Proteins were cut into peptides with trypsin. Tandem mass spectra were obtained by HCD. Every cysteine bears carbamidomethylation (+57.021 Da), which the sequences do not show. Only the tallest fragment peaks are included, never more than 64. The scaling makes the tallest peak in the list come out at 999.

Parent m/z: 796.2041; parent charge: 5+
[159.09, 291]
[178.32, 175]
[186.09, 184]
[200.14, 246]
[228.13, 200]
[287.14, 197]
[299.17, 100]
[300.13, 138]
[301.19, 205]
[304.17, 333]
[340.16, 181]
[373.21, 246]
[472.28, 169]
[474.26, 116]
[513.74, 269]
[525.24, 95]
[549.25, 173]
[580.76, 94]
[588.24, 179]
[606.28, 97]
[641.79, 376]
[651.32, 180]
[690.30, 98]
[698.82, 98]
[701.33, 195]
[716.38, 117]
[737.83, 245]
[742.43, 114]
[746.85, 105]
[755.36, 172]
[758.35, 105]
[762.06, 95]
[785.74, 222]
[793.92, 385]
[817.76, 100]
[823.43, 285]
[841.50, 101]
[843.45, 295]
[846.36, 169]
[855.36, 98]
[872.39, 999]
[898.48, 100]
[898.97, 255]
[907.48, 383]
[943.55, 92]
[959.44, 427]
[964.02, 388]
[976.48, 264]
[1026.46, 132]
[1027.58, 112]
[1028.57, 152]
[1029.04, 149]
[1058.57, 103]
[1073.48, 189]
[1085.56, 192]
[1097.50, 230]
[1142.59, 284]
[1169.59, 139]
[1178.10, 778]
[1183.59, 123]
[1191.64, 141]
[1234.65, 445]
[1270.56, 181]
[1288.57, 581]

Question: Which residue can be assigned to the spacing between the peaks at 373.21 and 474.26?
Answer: Gap of 101.05 observed, consistent with residue mass 101.05 for threonine (T).

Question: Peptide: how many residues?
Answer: Residues: 37.

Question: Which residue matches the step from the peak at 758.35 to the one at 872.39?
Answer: The match is asparagine (N): gap 114.04, residue mass 114.04.

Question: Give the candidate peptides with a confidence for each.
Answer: SYEHALGNPGANANIIANNEIQVGEDKVDVKEITPEK (prob. 99%)

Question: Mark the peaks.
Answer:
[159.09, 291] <none>
[178.32, 175] <none>
[186.09, 184] <internal-AN>
[200.14, 246] <internal-NI-CO>
[228.13, 200] <internal-NI>
[287.14, 197] <none>
[299.17, 100] <internal-ANI>
[300.13, 138] <internal-NAN>
[301.19, 205] <none>
[304.17, 333] <none>
[340.16, 181] <internal-NPGA>
[373.21, 246] <y3>
[472.28, 169] <y8^2>
[474.26, 116] <y4>
[513.74, 269] <b10^2>
[525.24, 95] <internal-PGANAN>
[549.25, 173] <b11^2>
[580.76, 94] <none>
[588.24, 179] <b5>
[606.28, 97] <b12^2>
[641.79, 376] <b13^2>
[651.32, 180] <none>
[690.30, 98] <b14-NH3^2>
[698.82, 98] <b14^2>
[701.33, 195] <b6>
[716.38, 117] <y6>
[737.83, 245] <none>
[742.43, 114] <none>
[746.85, 105] <b15-NH3^2>
[755.36, 172] <b15^2>
[758.35, 105] <b7>
[762.06, 95] <y20^3>
[785.74, 222] <y21^3>
[793.92, 385] <y14^2>
[817.76, 100] <none>
[823.43, 285] <y22^3>
[841.50, 101] <none>
[843.45, 295] <y15^2>
[846.36, 169] <none>
[855.36, 98] <b8-NH3>
[872.39, 999] <b8>
[898.48, 100] <y16-H2O^2>
[898.97, 255] <y16-NH3^2>
[907.48, 383] <y16^2>
[943.55, 92] <y8>
[959.44, 427] <none>
[964.02, 388] <y17^2>
[976.48, 264] <none>
[1026.46, 132] <b10>
[1027.58, 112] <none>
[1028.57, 152] <none>
[1029.04, 149] <none>
[1058.57, 103] <y9>
[1073.48, 189] <none>
[1085.56, 192] <y19^2>
[1097.50, 230] <b11>
[1142.59, 284] <y20^2>
[1169.59, 139] <y21-NH3^2>
[1178.10, 778] <y21^2>
[1183.59, 123] <none>
[1191.64, 141] <none>
[1234.65, 445] <y22^2>
[1270.56, 181] <none>
[1288.57, 581] <none>

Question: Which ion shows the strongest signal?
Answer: The signal at m/z 872.39 is annotated b8: the first 8 residues (SYEHALGN), charge 1+.

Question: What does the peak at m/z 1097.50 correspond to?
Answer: The peak at m/z 1097.50 is the ion b11, which here means the first 11 residues (SYEHALGNPGA), charge 1+.

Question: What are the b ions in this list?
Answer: b5, b6, b7, b8, b10, b11, b12, b13, b14 and b15.